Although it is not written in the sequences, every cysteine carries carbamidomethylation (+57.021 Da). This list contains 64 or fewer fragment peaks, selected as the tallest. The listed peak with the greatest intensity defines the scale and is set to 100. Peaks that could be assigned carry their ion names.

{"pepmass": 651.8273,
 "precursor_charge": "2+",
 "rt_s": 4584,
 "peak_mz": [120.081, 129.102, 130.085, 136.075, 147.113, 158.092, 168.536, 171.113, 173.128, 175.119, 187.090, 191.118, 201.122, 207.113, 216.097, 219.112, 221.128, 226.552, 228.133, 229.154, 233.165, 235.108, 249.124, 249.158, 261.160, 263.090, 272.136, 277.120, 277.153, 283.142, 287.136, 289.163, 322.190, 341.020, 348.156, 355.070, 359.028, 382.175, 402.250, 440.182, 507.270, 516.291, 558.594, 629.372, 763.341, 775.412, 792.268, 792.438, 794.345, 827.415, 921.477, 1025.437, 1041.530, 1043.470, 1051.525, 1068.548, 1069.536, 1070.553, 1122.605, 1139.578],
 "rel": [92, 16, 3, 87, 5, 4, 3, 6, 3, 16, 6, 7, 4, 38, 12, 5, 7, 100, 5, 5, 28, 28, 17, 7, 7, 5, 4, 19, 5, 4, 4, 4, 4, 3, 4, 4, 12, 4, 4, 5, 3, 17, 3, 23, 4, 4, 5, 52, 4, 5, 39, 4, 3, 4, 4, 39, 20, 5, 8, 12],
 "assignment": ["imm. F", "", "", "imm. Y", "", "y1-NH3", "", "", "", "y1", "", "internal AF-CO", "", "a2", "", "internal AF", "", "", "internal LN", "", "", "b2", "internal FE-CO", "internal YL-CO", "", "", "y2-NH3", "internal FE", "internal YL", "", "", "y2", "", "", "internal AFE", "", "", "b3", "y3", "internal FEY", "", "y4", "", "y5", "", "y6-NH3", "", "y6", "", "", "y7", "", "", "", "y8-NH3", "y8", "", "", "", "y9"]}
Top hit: YAFEYLNLNR
Match confidence: 0.99
Mods: none; Formula: C61H87N15O17; Theoretical neutral mass: 1301.6404 Da; Matched intensity: 64%; Bond coverage: 9 of 9; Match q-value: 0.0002; Order not fixed by the main ion series: none

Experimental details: Sample from Fervidobacterium changbaicum. Bead-beating protein extraction, short SDS-PAGE migration, single band excision, cysteine alkylation, trypsin digestion; Exploris 480 data-dependent acquisition, label-free spectral counting. Conditions of this sample: strain: CBS-1; genome: CP026721. Peptides were produced with trypsin as the protease. Measured on Orbitrap Exploris 480.